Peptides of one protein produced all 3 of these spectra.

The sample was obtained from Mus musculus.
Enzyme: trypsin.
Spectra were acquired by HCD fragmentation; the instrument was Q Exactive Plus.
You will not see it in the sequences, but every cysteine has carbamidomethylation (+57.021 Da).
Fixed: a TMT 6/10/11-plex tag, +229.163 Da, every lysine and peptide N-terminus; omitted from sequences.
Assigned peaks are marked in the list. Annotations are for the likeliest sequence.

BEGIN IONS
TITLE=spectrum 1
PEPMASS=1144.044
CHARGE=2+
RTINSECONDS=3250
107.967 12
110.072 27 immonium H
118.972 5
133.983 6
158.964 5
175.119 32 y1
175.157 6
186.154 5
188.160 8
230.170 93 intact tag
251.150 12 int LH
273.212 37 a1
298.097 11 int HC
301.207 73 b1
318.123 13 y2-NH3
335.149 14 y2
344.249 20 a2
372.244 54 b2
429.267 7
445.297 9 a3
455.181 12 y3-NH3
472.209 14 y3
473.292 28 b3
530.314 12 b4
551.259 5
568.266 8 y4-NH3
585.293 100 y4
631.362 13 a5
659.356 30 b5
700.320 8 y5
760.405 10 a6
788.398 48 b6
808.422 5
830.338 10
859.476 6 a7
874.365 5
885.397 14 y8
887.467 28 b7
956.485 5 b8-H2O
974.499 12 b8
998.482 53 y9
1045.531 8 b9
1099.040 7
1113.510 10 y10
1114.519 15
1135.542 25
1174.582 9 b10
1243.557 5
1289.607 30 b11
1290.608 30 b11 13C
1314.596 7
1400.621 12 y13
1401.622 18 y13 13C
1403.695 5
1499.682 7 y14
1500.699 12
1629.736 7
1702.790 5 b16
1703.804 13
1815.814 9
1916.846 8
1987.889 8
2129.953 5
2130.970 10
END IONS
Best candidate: AATGEEVSAEDLGGADLHCR
Assignment confidence: 0.99
Runners-up: none in contention

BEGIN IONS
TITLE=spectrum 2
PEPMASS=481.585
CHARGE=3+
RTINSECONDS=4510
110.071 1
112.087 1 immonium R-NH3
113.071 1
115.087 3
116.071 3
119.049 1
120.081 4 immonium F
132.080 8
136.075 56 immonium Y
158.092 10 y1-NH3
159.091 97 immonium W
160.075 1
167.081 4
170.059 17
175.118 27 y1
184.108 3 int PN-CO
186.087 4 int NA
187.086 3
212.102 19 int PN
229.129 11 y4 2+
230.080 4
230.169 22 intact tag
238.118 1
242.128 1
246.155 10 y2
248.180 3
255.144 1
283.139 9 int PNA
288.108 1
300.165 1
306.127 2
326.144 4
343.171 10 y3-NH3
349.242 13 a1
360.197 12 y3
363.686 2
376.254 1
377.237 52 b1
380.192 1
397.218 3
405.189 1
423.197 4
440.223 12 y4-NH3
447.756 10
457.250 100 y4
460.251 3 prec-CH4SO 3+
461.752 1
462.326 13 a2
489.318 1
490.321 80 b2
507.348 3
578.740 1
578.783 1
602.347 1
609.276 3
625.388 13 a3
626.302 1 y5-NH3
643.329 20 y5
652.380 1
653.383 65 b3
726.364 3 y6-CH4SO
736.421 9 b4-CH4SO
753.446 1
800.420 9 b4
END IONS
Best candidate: FLYM[Oxidation]WPNAR
Assignment confidence: 0.99
Runners-up: none in contention

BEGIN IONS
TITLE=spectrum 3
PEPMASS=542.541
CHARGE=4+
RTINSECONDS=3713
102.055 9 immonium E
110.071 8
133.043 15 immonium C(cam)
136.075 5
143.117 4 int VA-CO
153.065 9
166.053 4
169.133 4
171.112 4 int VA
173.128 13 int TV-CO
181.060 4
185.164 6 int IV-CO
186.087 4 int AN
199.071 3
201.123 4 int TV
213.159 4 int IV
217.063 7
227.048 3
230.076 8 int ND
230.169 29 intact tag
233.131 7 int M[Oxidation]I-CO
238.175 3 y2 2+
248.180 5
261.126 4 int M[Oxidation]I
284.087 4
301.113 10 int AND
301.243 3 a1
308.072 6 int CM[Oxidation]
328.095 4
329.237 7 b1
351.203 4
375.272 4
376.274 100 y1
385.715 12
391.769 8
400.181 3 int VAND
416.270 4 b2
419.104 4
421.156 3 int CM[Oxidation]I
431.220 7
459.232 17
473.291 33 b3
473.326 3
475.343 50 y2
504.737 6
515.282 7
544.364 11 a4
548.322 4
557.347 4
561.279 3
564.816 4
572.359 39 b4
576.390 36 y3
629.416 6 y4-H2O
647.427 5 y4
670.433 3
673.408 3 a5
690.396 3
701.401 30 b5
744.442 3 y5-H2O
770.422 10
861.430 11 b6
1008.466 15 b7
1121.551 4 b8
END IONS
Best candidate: VSGVECM[Oxidation]IVANDATVK
Assignment confidence: 0.99
Runners-up: none in contention

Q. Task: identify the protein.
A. Methylcrotonoyl-CoA carboxylase beta chain, mitochondrial (Mccc2, Q3ULD5).

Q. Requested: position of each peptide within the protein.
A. VSGVECMIVANDATVK (126-141), AATGEEVSAEDLGGADLHCR (249-268), FLYMWPNAR (461-469).

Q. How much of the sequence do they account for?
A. That is 45 of 563 residues, so 8%.